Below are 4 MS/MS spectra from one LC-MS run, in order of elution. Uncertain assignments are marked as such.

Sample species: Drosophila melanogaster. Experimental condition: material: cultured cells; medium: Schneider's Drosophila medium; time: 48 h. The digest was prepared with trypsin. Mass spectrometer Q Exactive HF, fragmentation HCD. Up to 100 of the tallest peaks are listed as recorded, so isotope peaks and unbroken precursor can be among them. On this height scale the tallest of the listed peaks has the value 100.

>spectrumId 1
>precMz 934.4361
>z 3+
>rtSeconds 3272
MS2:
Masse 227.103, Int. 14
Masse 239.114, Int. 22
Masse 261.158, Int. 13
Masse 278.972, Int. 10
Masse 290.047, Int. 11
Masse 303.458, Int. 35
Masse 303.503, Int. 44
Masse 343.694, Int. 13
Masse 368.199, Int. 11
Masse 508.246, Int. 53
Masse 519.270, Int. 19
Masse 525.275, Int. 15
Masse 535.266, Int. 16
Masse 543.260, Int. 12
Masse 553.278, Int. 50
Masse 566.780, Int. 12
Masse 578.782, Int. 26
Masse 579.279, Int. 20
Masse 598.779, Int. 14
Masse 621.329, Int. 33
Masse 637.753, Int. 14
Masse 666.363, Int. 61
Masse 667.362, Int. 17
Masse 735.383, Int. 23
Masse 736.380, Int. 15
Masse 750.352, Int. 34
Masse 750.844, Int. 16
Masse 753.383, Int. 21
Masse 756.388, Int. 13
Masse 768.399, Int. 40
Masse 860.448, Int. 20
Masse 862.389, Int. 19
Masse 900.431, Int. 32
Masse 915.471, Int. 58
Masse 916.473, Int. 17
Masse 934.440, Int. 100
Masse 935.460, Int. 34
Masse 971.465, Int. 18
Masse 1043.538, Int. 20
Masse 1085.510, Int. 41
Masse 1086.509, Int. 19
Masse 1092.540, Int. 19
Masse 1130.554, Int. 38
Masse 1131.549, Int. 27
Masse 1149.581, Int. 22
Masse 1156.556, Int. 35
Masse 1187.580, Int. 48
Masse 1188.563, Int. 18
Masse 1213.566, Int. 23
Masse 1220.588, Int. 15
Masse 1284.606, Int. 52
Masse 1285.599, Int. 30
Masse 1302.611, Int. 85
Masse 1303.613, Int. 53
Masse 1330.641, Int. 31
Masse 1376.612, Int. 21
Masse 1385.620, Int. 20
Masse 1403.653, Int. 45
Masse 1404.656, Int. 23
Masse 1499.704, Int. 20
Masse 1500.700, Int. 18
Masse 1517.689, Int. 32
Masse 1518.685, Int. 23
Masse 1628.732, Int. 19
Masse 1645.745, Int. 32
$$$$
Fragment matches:
m/z 239.114: b2
m/z 261.158: FI internal
m/z 368.199: b8-H2O++
m/z 508.246: y4
m/z 535.266: b6-H2O
m/z 543.260: b11++
m/z 553.278: b6
m/z 578.782: b12++
m/z 579.279: b12++ isotope
m/z 598.779: b13-NH3++
m/z 621.329: y5
m/z 666.363: b7
m/z 667.362: b7 isotope
m/z 735.383: b8-H2O
m/z 736.380: b8-H2O isotope
m/z 750.352: b16++
m/z 750.844: y13-NH3++
m/z 753.383: b8
m/z 768.399: y6
m/z 900.431: b9
m/z 915.471: y7
m/z 916.473: y7 isotope
m/z 934.440: parent+++
m/z 971.465: b10
m/z 1043.538: y8
m/z 1085.510: b11
m/z 1086.509: b11 isotope
m/z 1130.554: y9
m/z 1131.549: y9 isotope
m/z 1156.556: b12
m/z 1187.580: y10
m/z 1213.566: b13
m/z 1284.606: b14
m/z 1285.599: b14 isotope
m/z 1302.611: y11
m/z 1303.613: y11 isotope
m/z 1385.620: y12-H2O
m/z 1403.653: y12
m/z 1404.656: y12 isotope
m/z 1499.704: b16
m/z 1500.700: b16 isotope
m/z 1517.689: y13
m/z 1518.685: y13 isotope
m/z 1628.732: y15-NH3
m/z 1645.745: y15
Likeliest peptide: HTGSGILSM[+15.9949]ANAGANTN[+0.9840]GSQFFIC[+58.0055]TVK
Match confidence: good, 85%

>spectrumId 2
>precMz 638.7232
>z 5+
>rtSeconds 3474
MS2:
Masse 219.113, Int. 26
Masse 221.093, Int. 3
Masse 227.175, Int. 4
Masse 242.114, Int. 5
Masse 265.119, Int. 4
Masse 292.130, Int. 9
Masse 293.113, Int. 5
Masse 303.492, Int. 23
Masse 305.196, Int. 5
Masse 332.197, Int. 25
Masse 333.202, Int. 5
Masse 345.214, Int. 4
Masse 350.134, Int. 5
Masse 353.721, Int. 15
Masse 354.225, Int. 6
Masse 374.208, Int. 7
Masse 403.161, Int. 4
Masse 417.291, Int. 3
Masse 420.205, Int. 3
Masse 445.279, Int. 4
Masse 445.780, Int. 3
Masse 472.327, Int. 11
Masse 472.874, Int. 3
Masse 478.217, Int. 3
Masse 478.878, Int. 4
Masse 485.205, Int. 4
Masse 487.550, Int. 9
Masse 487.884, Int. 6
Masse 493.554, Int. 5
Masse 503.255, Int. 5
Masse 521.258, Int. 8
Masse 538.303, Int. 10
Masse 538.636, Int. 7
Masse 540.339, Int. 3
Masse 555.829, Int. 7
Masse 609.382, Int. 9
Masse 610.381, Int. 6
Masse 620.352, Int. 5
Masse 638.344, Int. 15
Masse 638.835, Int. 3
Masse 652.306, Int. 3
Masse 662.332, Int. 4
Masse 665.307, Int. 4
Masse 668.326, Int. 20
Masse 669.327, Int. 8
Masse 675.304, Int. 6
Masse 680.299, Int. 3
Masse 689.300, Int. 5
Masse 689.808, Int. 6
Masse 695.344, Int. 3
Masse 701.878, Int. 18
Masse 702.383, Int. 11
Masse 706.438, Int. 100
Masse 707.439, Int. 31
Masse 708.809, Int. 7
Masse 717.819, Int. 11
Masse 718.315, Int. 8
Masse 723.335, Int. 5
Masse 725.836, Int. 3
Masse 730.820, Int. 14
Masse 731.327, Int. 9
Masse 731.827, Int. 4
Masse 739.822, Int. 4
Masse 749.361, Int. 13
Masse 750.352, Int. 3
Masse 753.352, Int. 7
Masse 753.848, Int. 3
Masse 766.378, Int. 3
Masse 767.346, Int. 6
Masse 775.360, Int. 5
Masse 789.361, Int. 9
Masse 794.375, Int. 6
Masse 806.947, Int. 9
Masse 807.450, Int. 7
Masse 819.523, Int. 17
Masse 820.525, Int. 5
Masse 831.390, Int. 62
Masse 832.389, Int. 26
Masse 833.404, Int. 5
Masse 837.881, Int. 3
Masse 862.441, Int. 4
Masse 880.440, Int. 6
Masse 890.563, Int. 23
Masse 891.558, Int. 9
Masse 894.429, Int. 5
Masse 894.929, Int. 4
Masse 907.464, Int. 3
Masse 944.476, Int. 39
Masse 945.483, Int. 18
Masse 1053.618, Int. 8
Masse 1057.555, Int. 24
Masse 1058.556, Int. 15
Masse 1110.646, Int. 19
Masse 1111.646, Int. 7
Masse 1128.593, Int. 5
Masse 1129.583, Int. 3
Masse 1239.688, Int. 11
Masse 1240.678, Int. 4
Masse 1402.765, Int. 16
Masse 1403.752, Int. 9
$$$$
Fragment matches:
m/z 221.093: GY internal
m/z 227.175: IL internal
m/z 242.114: b3-H2O
m/z 265.119: YE-CO internal
m/z 292.130: GYA internal
m/z 293.113: YE internal
m/z 305.196: y5++
m/z 345.214: y6-NH3++
m/z 350.134: YEG internal
m/z 353.721: y6++
m/z 354.225: y6++ isotope
m/z 374.208: PIY internal
m/z 472.327: y4
m/z 503.255: PIYE internal
m/z 538.303: y14+++
m/z 538.636: y14+++ isotope
m/z 555.829: y10++
m/z 609.382: y5
m/z 610.381: y5 isotope
m/z 620.352: y11++
m/z 680.299: b14-H2O++
m/z 689.300: b14++
m/z 701.878: y12++
m/z 702.383: y12++ isotope
m/z 706.438: y6
m/z 707.439: y6 isotope
m/z 723.335: PIYEGY internal
m/z 730.820: b15-H2O++
m/z 731.327: b15-H2O++ isotope
m/z 731.827: b15-H2O++ 2nd isotope
m/z 739.822: b15++
m/z 789.361: b16++
m/z 806.947: y14++
m/z 807.450: y14++ isotope
m/z 819.523: y7
m/z 820.525: y7 isotope
m/z 837.881: b17++
m/z 890.563: y8
m/z 894.429: b18++
m/z 894.929: b18++ isotope
m/z 1053.618: y9
m/z 1110.646: y10
m/z 1111.646: y10 isotope
m/z 1239.688: y11
m/z 1402.765: y12
Likeliest peptide: TTGIVLDSGDGVSHTVPIYEGYALPHAILR with a calcium ion in place of two protons (+37.947 Da) (unlocalised)
Match confidence: tentative, 40%

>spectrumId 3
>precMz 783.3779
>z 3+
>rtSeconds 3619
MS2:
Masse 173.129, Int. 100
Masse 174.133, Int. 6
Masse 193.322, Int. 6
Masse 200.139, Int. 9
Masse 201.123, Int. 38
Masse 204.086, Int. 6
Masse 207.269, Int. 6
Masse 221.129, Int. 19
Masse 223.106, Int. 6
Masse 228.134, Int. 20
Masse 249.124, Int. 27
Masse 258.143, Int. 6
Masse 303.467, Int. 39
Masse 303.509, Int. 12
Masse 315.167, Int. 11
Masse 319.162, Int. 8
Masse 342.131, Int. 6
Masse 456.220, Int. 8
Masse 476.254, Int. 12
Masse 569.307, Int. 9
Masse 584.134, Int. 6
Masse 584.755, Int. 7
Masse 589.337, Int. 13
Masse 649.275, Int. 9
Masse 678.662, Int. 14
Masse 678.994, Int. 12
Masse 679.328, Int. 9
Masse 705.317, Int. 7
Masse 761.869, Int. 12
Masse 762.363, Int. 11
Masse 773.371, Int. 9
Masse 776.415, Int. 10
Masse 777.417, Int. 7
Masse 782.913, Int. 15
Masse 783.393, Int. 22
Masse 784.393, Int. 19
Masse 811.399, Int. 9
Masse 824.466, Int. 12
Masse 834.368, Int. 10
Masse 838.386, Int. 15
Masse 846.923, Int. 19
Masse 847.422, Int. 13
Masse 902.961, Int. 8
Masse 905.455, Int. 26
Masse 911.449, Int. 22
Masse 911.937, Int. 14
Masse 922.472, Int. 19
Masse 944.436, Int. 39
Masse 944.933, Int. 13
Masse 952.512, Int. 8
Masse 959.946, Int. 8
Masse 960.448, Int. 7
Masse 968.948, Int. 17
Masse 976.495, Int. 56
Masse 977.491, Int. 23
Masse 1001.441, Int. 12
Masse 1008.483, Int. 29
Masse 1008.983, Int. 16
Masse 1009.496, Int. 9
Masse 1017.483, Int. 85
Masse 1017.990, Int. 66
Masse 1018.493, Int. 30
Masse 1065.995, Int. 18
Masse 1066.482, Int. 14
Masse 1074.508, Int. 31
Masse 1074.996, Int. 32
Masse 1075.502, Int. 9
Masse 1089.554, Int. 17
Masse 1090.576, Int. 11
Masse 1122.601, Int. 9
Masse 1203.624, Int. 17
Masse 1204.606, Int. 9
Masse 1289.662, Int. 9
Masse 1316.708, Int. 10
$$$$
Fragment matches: none made
Likeliest peptide: unidentified

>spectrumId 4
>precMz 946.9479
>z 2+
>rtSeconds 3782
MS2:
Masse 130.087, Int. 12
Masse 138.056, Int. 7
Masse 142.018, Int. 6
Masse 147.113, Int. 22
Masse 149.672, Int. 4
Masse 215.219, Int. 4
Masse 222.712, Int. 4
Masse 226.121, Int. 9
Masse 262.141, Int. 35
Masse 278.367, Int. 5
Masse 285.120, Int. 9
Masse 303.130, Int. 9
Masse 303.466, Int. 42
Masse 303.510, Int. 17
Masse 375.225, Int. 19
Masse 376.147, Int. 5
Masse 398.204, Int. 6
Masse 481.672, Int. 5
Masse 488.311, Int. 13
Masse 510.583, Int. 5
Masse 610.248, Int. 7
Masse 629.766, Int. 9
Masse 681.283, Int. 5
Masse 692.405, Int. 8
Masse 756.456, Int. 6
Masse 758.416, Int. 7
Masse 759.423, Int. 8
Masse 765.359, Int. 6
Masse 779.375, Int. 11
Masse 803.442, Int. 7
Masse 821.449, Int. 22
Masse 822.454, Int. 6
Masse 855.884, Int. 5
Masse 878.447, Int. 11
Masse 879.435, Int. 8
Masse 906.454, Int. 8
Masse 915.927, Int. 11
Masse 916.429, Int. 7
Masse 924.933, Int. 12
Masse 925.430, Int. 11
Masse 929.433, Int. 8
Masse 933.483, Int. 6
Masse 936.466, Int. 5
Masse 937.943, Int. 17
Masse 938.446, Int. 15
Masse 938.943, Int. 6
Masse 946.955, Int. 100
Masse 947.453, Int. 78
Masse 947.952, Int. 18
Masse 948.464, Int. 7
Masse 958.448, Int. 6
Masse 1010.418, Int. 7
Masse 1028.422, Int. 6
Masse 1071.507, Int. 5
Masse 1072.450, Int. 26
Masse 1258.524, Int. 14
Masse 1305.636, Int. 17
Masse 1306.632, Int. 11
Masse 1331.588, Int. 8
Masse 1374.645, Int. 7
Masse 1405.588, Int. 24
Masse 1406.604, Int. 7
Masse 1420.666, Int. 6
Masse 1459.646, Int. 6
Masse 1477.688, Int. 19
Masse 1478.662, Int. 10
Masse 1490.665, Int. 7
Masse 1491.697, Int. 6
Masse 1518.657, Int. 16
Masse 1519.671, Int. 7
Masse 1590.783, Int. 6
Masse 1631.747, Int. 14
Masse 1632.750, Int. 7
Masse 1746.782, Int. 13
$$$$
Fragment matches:
m/z 130.087: y1-NH3
m/z 147.113: y1
m/z 262.141: y2
m/z 285.120: b4-H2O
m/z 303.130: b4
m/z 375.225: y3
m/z 398.204: b5-H2O
m/z 488.311: y4
m/z 692.405: y6
m/z 803.442: y7-H2O
m/z 821.449: y7
m/z 822.454: y7 isotope
m/z 937.943: parent-H2O++
m/z 938.446: parent-H2O++ isotope
m/z 938.943: parent-H2O++ 2nd isotope
m/z 946.955: parent++
m/z 947.453: parent++ isotope
m/z 947.952: parent++ 2nd isotope
m/z 958.448: y8
m/z 1072.450: b11
m/z 1258.524: b13
m/z 1305.636: y11
m/z 1306.632: y11 isotope
m/z 1405.588: b14
m/z 1420.666: y12
m/z 1477.688: y13
m/z 1518.657: b15
m/z 1519.671: b15 isotope
m/z 1590.783: y14
m/z 1631.747: b16
m/z 1632.750: b16 isotope
m/z 1746.782: b17
Likeliest peptide: SGGTLGDSFLDEGFLLDK + a sodium ion in place of a proton (+21.982 Da) (site open)
Match confidence: good, 90%